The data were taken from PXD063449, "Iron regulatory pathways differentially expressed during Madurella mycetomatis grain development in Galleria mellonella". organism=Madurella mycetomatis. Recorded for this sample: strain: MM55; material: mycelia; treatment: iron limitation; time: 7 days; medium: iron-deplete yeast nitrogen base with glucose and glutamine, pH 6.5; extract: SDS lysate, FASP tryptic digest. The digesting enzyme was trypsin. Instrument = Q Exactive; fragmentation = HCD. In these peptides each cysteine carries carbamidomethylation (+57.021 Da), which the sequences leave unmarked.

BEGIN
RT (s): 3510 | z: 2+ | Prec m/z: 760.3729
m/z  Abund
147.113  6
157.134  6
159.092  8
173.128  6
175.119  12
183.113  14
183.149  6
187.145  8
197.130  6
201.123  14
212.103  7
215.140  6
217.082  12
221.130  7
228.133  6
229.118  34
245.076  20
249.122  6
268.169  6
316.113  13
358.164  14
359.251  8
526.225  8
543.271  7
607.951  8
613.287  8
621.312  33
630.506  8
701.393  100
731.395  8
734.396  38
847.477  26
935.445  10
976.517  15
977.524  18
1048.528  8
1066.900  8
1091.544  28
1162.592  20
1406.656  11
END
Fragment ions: 734.396 -> y6 | 229.118 -> b2 | 621.312 -> y5 | 1091.544 -> y9 | 847.477 -> y7 | 1162.592 -> y10 | 245.076 -> internal-DE | 977.524 -> y8 isotope | 976.517 -> y8 | 201.123 -> a2 | 358.164 -> b3 | 316.113 -> internal-DEA | 217.082 -> internal-DE-CO | 175.119 -> y1 | 1406.656 -> y12 | 228.133 -> internal-LN
Top hit: LDEADELLNQGFR
Probability correct: 99%
Close rivals: nothing close
Mods: none | Monoisotopic mass: 1518.7314 Da | Error: -0.1 ppm | Matched intensity: 54% | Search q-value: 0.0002 | Species: Madurella mycetomatis | Order not fixed by the main ion series: N9-F12